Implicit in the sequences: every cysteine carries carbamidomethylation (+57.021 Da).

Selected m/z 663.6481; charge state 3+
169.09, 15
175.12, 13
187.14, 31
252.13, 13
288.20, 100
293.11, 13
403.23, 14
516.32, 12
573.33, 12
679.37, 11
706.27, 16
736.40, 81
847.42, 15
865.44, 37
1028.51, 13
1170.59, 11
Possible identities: {"LGESGM(ox)DLAAYEGYLDLR": 0.99}
PTMs: oxidation on M6 | Elemental formula: C86H133N21O31S | Calculated monoisotopic mass: 1987.9197 Da | Error: +1.4 ppm | Explained intensity: 79% | Cleavages seen: 10 of 17 | From protein: asparagine--tRNA ligase (CHLRE_03g193800v5, A0A2K3DYJ4) | Measured neutral mass: 1987.922 Da | Order not shown by the fragments: L1-D7
Ion assignments:
175.12: y1
288.20: y2
293.11: int YE
403.23: y3
516.32: y4
679.37: y5
706.27: b7
736.40: y6
865.44: y7
1028.51: y8
1170.59: y10

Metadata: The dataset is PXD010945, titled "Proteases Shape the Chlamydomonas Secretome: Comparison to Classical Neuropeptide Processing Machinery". The sample comes from Chlamydomonas reinhardtii. Experimental condition: material: soluble secretome of mating gametes; extract: SDS-PAGE gel slice, tryptic digest. The digestion used trypsin. Acquisition was done on Orbitrap Fusion.